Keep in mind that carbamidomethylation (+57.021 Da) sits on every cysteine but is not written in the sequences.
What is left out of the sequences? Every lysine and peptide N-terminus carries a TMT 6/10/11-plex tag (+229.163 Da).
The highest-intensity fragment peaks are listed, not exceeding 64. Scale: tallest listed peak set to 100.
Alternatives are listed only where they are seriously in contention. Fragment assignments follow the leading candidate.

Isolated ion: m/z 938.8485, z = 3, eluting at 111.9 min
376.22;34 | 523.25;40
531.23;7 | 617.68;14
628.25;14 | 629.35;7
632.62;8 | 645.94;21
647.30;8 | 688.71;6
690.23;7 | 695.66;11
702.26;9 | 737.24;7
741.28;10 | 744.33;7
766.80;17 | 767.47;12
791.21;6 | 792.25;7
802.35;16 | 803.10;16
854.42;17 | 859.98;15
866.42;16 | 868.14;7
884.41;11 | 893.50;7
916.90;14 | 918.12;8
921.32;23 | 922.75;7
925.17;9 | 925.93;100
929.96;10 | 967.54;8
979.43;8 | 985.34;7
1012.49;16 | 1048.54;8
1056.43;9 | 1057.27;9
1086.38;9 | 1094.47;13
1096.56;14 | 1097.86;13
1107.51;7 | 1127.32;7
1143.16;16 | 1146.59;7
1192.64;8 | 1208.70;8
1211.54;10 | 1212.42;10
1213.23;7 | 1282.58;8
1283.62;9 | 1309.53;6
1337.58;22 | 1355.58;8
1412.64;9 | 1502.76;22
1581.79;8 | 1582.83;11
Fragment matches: y4+ = 531.23; y8+ = 1048.54; y9+ +Y = 1211.54; y10+ +A = 1282.58; y13+ +GLE = 1581.79; y14++ +H = 859.98; y18++ = 1094.47; b4+ = 628.25; b5+ +I = 741.28; b6+ +L = 854.42; b7+ +I = 967.54; b8+ +E = 1096.56; b9++ +H = 617.68; b10++ +G = 645.94; b11++ +L = 702.26; b12++ +E = 766.80; b13++ +A = 802.35; b14++ +Y = 884.41; b16++ +QE = 1012.49; b17++ +F = 1086.38; b4+ 13C = 629.35; y9+ 13C = 1212.42
Possible identities: {"VAIDILIEHGLEAYQEFLVQER": "99%"}
Modifications: only the fixed ones
Monoisotopic mass: 2813.5166 Da
Error: +2.5 ppm
Bond coverage: 14 of 21
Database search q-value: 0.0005
From protein: Protein FAM83B (FAM83B, Q5T0W9)
Protein positions: 30-51
Neutral mass: 2813.524 Da

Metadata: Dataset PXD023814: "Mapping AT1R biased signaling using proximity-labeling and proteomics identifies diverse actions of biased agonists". Taxon: Homo sapiens. Recorded for this sample: material: cells (streptavidin-enriched proximity-labeled proteins); genotype: doxycycline-inducible AT1R-APEX overexpression; extract: biotin-streptavidin enrichment; method: TMT multiplexed labeling, Orbitrap. Protease used: trypsin. The experiment used CID for fragmentation. Low-resolution MS/MS; allow 0.5 m/z on fragment masses.